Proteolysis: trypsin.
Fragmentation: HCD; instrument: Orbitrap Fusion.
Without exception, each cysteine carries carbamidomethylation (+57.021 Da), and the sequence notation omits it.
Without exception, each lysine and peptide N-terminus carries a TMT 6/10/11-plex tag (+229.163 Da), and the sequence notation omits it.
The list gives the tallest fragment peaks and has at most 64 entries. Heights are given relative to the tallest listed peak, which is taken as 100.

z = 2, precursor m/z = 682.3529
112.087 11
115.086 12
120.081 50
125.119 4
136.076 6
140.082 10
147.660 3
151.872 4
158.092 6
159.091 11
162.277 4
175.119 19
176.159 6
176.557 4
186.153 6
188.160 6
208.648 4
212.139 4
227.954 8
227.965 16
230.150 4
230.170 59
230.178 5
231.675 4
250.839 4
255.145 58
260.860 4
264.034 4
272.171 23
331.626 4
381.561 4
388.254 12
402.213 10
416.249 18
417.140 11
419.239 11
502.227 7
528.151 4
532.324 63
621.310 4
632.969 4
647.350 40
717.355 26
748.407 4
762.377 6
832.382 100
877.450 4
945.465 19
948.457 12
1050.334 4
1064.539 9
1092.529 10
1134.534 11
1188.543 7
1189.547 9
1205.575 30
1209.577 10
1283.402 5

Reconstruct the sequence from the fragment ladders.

The precursor sits at m/z 682.3529 with charge 2+, so the neutral mass is 1362.691 Da.

y ions read from the C-terminal end; the starting point is water plus a proton (19.018):
y1 175.119: +156.101 = R
y2 272.171: +97.052 = P
y3 419.239: +147.068 = F
y4 532.324: +113.085 = L/I
y5 647.350: +115.026 = D
y6 762.377: +115.027 = D
y7 948.457: +186.080 = W
From the last y ion up to MH+: 415.24 = W with the terminal +229.16

b ions read from the N-terminal end; the starting point is a proton (1.007):
b1 416.249: +415.242 = W with the terminal +229.16
b3 717.355: +301.106 = a gap (could be D + W, in either order)
b4 832.382: +115.027 = D
b5 945.465: +113.083 = L/I
b6 1092.529: +147.064 = F
Remainder from the last b ion to MH+ minus water: 253.16 = a gap (could be P + R, in either order)

The peptide that matches is WWDDLFPR, with a calculated mass of 1362.692 Da. The steps do not tell L from I, so the letters chosen there are not shown by the ladders.

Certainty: 99%
Annotation: {"112.087": "R-NH3 immonium", "120.081": "F immonium", "158.092": "y1-NH3", "159.091": "W immonium", "175.119": "y1", "230.170": "intact tag", "255.145": "y2-NH3", "272.171": "y2", "388.254": "a1", "402.213": "y3-NH3", "416.249": "b1", "417.140": "int WDD", "419.239": "y3", "532.324": "y4", "647.350": "y5", "717.355": "b3", "762.377": "y6", "832.382": "b4", "945.465": "b5", "948.457": "y7", "1064.539": "a6", "1092.529": "b6"}